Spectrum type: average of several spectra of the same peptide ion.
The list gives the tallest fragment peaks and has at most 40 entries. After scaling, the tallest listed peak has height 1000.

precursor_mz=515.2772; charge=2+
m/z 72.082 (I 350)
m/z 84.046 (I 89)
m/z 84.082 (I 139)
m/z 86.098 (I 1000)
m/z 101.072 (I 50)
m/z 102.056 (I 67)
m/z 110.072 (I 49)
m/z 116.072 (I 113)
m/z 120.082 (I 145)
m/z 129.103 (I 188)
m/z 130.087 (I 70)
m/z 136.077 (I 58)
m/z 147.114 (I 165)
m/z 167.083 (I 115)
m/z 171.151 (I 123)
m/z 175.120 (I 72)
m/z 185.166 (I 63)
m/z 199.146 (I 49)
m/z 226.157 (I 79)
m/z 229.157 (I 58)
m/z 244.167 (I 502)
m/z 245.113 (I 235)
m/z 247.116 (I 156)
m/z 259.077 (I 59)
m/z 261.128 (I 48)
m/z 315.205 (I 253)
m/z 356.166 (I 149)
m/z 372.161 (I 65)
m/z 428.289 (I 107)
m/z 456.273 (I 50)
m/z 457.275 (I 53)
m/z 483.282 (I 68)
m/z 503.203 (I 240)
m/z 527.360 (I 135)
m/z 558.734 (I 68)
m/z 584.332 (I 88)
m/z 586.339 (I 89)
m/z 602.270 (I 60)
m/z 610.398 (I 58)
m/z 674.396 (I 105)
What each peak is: y1 = 147.114, y2 = 244.167, y3 = 315.205, y4 = 428.289, y5 = 527.360, y6 = 674.396, b3 = 356.166, b4 = 503.203, b5 = 602.270, y1-18 = 129.103, y1-17 = 130.087, y2-18 = 226.157, y6-64 = 610.398, a1 = 84.046, prec-64^2 = 483.282, M[+15.9949]V internal = 247.116, IM[+15.9949] internal = 261.128, immonium V = 72.082, immonium K-17 = 84.082, immonium L/I = 86.098
Proposed peptide: Q[-17.0265]MIM[+15.9949]VLAPK 90% / Q[-17.0265]M[+15.9949]IMVLAPK 5%
Same sequence; the site is what is uncertain.
Molecular formula: C46H80N10O12S2 | Bond coverage: 6 of 8 | Taxon: Escherichia coli

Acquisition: Organism(s): Escherichia coli. Precursors were fragmented using HCD.